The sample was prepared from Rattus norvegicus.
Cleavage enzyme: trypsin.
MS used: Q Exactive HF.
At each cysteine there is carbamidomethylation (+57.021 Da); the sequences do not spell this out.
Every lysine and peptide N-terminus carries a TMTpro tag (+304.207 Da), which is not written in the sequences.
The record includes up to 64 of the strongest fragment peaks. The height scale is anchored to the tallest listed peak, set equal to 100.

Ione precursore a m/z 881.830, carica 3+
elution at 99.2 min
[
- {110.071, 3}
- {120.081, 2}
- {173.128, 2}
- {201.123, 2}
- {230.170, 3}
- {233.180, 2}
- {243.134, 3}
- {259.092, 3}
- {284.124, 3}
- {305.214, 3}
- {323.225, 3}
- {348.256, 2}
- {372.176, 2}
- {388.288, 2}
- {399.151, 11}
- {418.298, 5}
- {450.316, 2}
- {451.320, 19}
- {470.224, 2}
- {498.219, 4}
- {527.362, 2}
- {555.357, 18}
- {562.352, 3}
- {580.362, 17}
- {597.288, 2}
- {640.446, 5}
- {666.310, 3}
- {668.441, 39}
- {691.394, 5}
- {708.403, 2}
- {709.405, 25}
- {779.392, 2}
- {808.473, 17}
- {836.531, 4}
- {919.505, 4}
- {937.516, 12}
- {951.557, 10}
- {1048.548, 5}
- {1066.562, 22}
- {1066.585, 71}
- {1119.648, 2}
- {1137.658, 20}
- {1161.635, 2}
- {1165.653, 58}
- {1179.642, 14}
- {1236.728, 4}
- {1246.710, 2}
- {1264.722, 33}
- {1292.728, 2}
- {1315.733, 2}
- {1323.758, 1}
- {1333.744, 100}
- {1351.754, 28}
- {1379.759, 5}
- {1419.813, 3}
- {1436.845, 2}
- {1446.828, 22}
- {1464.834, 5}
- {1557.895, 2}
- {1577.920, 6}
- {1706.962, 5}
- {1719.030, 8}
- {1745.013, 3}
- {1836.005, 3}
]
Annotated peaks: 451.320 y1 +K; 580.362 y2 +E; 709.405 y3 +E; 808.473 y4 +V; 937.516 y5 +E; 1066.562 y6 +E; 1179.642 y7 +I; 1292.728 y8 +I; 1379.759 y9 +S; 418.298 b1 +L; 555.357 b2 +H; 668.441 b3 +L; 836.531 b5 +PA; 951.557 b6 +D; 1066.585 b7 +D; 1165.653 b8 +V; 1264.722 b9 +V; 1351.754 b10 +S; 1464.834 b11 +I; 1577.920 b12 +I; 1706.962 b13 +E; 1836.005 b14 +E; 562.352 y2-H2O; 691.394 y3-H2O; 919.505 y5-H2O; 1048.548 y6-H2O; 1161.635 y7-H2O; 1246.710 b9-H2O; 1333.744 b10-H2O; 1446.828 b11-H2O; 527.362 a2; 640.446 a3; 1137.658 a8; 1236.728 a9; 1323.758 a10; 1436.845 a11; 173.128 internal-SI-CO; 201.123 internal-SI; 243.134 internal-IE; 259.092 internal-EE; 284.124 internal-PAD; 372.176 internal-IEE; 399.151 internal-PADD; 498.219 internal-PADDV; 597.288 internal-PADDVV; 110.071 H immonium; 305.214 tag ion
Top hit: LHLPADDVVSIIEEVEEK
Match confidence: 99%
Molecular formula: C106[13C]14H197N23[15N]4O38; Theoretical neutral mass: 2642.4664 Da; Matched intensity: 93%; Neutral mass: 2642.468 Da; Order not shown by the fragments: P4-A5